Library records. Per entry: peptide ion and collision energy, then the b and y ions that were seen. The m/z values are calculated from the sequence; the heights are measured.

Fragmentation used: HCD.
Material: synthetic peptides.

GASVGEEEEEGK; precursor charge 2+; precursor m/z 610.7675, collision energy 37
129.066 17 b2
147.113 7 y1
204.134 19 y2
216.098 35 b3
315.166 15 b4
333.177 23 y3
462.219 21 y4
591.262 15 y5
720.305 16 y6
849.347 12 y7
888.358 6 b9
906.369 100 y8
1005.437 9 y9
1092.469 4 y10

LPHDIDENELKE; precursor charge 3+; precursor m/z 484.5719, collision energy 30
148.060 85 y1
211.144 8 b2
232.119 20 b4^2
276.155 100 y2
316.666 3 y5^2
346.174 50 b6^2
348.203 12 b3
389.239 66 y3
410.695 7 b7^2
463.230 73 b4
467.717 15 b8^2
518.282 34 y4
576.314 21 b5
621.286 11 y10^2
632.325 44 y5
669.812 25 y11^2
691.341 49 b6
761.368 11 y6
820.384 34 b7
876.395 8 y7
934.427 13 b8
1063.469 10 b9

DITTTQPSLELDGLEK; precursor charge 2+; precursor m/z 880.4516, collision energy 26
147.113 1 y1
229.118 9 b2
276.155 2 y2
330.166 8 b3
431.214 2 b4
446.261 6 y4
532.261 3 b5
550.795 3 y10^2
561.288 4 y5
614.825 1 y11^2
660.320 4 b6
674.372 4 y6
715.872 1 y13^2
766.396 2 y14^2
803.415 4 y7
916.499 2 y8
1003.531 3 y9
1100.583 100 y10
1228.642 9 y11
1329.690 13 y12
1430.737 6 y13
1531.785 3 y14